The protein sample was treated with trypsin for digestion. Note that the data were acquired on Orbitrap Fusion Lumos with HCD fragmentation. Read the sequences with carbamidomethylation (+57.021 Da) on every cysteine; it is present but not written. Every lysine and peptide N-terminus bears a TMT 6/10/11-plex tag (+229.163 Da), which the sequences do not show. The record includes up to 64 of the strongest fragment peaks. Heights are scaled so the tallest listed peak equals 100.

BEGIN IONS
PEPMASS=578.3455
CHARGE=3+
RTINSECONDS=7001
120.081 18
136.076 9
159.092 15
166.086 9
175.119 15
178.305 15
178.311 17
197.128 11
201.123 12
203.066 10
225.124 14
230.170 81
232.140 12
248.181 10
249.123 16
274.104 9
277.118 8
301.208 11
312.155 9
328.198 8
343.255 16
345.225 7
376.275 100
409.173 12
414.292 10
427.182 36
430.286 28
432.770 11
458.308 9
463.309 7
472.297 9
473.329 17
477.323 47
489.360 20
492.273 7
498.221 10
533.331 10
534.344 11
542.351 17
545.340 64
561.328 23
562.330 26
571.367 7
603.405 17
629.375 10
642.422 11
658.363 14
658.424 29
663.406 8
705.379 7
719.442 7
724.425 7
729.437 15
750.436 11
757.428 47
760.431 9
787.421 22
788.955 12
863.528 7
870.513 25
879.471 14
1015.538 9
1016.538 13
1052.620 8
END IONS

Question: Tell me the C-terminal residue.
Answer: Lysine, written K.

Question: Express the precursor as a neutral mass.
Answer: The value is 1732.015 Da, the product of (m/z − 1.00728) and 3.

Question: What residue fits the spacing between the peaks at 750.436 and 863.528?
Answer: The residue mass of leucine or isoleucine (L/I) is 113.084, which matches the gap of 113.092.

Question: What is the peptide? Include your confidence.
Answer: LEEGVLLSWTK, probability 99%

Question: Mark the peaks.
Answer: y1 = 376.275, whole tag = 230.170, y2 = 477.323, b5 = 757.428, b6 = 870.513, b1 = 343.255, imm(W) = 159.092, a5 = 729.437, b4 = 658.363, y4 = 750.436, b2 = 472.297, y3 = 663.406, b8-18 = 1052.620, y5 = 863.528

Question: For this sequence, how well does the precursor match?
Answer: Theoretical m/z = 578.3465, thus error = -1.7 ppm.